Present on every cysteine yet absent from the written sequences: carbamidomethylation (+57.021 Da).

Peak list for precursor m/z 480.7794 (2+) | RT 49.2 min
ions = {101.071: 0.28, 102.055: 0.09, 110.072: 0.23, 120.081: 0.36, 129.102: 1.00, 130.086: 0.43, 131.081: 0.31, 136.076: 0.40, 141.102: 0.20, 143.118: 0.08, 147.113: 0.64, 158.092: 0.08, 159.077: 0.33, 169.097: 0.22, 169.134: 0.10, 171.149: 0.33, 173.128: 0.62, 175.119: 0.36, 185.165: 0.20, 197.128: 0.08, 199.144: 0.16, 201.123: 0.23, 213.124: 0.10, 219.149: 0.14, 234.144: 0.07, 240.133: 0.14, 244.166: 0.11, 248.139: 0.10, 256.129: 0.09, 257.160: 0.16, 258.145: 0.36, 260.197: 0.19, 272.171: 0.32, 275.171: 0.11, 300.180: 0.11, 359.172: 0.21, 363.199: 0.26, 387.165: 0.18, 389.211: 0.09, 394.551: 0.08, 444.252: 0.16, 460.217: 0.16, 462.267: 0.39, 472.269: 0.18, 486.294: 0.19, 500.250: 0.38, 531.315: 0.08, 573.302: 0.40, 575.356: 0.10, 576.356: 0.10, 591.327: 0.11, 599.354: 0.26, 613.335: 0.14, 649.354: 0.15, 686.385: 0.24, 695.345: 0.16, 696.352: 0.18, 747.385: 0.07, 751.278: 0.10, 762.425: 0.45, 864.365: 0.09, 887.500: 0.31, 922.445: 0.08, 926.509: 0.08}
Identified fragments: 147.11: y1; 275.17: y2; 389.21: y3; 599.35: y5; 300.18: y5^2; 762.43: y6; 199.14: b2; 686.39: b6; 129.10: y1-H2O; 130.09: y1-NH3; 257.16: y2-H2O; 258.15: y2-NH3; 171.15: a2; 472.27: precursor-NH3^2; 101.07: imm Q; 136.08: imm Y
Top hit: VVYPINQK
Probability correct: 99%
Modifications: none
Theoretical neutral mass: 959.5440 Da
Organism: Mus musculus

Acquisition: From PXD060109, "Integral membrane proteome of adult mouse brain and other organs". Species of origin: Mus musculus. Recorded for this sample: genotype: wild type; material: kidney; extract: integral membrane fraction (carbonate-extracted); time: adult. Proteolysis was carried out with trypsin.